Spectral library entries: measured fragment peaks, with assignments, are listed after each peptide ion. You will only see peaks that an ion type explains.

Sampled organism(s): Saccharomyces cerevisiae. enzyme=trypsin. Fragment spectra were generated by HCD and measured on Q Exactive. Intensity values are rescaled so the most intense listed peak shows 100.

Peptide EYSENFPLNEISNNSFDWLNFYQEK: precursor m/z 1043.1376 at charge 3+
217.081 14 internal SE
229.092 7 internal NN
244.091 21 internal EN
258.143 20 y2-H2O+
262.118 15 internal NF
265.117 31 a2+
275.101 7 b2-H2O+
276.154 15 y2+
293.112 6 b2+
325.185 16 internal PLN
331.123 17 internal SEN
362.133 17 b3-H2O+
386.201 19 y3-H2O+
387.187 19 y3-NH3+
391.157 8 internal ENF
404.210 30 y3+
454.227 50 internal PLNE
567.270 59 y4+
605.220 16 b5-H2O+
606.202 17 b5-NH3+
714.342 42 y5+
752.284 44 b6-H2O+
770.296 27 b6+
811.363 15 y6-NH3+
828.385 100 y6+
941.469 62 y7+
1127.556 36 y8+
1242.579 54 y9+
1389.641 37 y10+
1476.661 20 y11+
1774.777 7 y14-NH3+
1791.780 33 y14+
Probability correct: 99%

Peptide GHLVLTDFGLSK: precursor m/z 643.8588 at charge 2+
110.072 4 imm(H)
120.081 6 imm(F)
129.102 16 y1-H2O+
130.086 4 y1-NH3+
147.113 15 y1+
167.092 25 a2+
185.165 24 internal LV-CO
195.087 100 b2+
213.159 4 internal LV
216.134 4 y2-H2O+
234.145 18 y2+
290.160 6 b3-H2O+
308.171 68 b3+
404.249 7 y4+
407.239 5 b4+
551.316 11 y5+
767.391 17 y7+
880.469 17 y8+
979.548 20 y9+
1092.620 15 y10+
Probability correct: 99%

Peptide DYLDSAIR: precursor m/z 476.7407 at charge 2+
86.097 48 imm(L/I)
88.040 3 a1+
136.075 17 imm(Y)
175.118 17 y1+
229.117 2 internal LD
251.101 100 a2+
261.086 3 b2-H2O+
271.176 2 y2-NH3+
279.096 26 b2+
359.237 3 y3+
446.270 27 y4+
561.296 44 y5+
674.379 42 y6+
Probability correct: 99%